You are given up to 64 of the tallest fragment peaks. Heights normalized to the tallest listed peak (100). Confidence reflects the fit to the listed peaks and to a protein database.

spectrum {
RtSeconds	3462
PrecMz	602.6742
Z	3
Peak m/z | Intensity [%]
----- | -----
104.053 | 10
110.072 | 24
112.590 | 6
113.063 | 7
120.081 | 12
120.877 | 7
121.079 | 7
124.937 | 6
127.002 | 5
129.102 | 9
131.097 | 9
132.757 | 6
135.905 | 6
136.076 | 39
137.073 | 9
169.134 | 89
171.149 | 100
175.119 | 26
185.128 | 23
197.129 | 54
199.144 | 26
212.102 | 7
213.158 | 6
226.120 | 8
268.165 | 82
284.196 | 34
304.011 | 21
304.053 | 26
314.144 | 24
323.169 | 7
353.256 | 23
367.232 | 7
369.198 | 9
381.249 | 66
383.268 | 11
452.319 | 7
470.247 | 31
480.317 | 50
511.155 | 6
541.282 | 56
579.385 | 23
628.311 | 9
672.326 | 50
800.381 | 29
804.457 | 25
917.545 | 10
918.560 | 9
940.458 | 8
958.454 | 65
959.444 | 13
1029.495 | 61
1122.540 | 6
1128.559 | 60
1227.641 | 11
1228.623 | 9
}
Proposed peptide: VVPVALVVAGTQMATGHR
Chance of being right: 99%
Mods: none | Chemical formula: C79H136N24O22S | Precursor error: +1.4 ppm | Explained intensity: 75% | Bond coverage: 11 of 17 | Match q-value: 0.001 | Cleavage: one end was not made by the enzyme | Residues the ladder does not order: P3-L6, G10-T11, G16-H17
Annotation: {"104.053": "imm M", "110.072": "imm H", "169.134": "int(VP-CO)", "171.149": "a2", "175.119": "y1", "185.128": "int(AL)", "197.129": "int(VP)", "199.144": "b2", "213.158": "int(LV)", "268.165": "int(PVA)", "284.196": "int(VAL)", "367.232": "int(VPVA)", "369.198": "y3", "381.249": "int(PVAL)", "383.268": "int(VALV)", "470.247": "y4", "480.317": "int(PVALV)", "541.282": "y5", "579.385": "b6", "672.326": "y6", "800.381": "y7", "940.458": "y9-H2O", "958.454": "y9", "1029.495": "y10", "1128.559": "y11", "1227.641": "y12"}

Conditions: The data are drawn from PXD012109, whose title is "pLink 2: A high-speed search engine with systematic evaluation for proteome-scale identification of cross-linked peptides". Origin (species): Escherichia coli. Proteolysis was carried out with trypsin. Mass spectrometer: Q Exactive. Fragmentation method: HCD.